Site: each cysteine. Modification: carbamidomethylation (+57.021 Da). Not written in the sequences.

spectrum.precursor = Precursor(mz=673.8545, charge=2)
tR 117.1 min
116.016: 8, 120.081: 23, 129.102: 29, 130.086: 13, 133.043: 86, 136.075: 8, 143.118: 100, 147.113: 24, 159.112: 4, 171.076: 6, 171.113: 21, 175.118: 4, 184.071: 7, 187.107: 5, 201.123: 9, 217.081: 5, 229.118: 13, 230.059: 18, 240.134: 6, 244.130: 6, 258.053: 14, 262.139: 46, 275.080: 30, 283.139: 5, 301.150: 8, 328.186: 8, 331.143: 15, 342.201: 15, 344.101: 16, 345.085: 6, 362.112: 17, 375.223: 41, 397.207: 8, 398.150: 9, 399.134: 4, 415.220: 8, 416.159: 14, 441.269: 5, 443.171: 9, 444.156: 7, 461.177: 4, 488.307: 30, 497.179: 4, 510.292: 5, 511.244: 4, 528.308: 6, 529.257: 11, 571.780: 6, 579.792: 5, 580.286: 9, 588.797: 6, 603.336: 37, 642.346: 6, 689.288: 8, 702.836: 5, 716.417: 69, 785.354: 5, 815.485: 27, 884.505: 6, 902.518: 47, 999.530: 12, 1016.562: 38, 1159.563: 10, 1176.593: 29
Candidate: GICNSVLDILDK - very strong
Modifications: only the fixed ones; Formula: C57H99N15O20S; Theoretical neutral mass: 1345.6912 Da; Intensity explained: 80%; Backbone bonds with an ion: 10 of 11; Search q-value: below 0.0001; Source protein: 14-3-3 protein epsilon (MEDL_53474, A0A8S3UF93); Location: 95-106; Taxon: Mytilus edulis; Neutral mass: 1345.694 Da
Interpreted peaks: {"129.102": "y1-H2O", "130.086": "y1-NH3", "133.043": "imm. C(cam)", "143.118": "a2", "147.113": "y1", "159.112": "int(SV-CO)", "171.113": "b2", "187.107": "int(SV)", "201.123": "int(LD-CO)", "229.118": "int(LD)", "244.130": "y2-H2O", "262.139": "y2", "275.080": "int(CN)", "283.139": "int(NSV-H2O)", "301.150": "int(NSV)", "328.186": "int(VLD)", "331.143": "b3", "342.201": "int(LDI)", "344.101": "int(CNS-H2O)", "362.112": "int(CNS)", "375.223": "y3", "415.220": "int(SVLD)", "441.269": "int(VLDI)", "488.307": "y4", "579.792": "y10-H2O++", "580.286": "y10-NH3++", "588.797": "y10++", "603.336": "y5", "716.417": "y6", "815.485": "y7", "884.505": "y8-H2O", "902.518": "y8", "999.530": "y9-NH3", "1016.562": "y9", "1159.563": "y10-NH3", "1176.593": "y10"}

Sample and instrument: Sample source (organism): Mytilus edulis. The study tests how isolated mitochondria of the blue mussel respond to acute hypoxia-reoxygenation stress (10 min anoxia then 15 min reoxygenation) compared with normoxic controls. Enriched mitochondrial phosphoproteins were analysed by label-free LC-MS/MS in five biological replicates per condition. Sample details: material: digestive gland mitochondria; extract: phosphoprotein enrichment; treatment: normoxic control. The peptides come from proteins digested with trypsin. Instrument of acquisition: Q Exactive.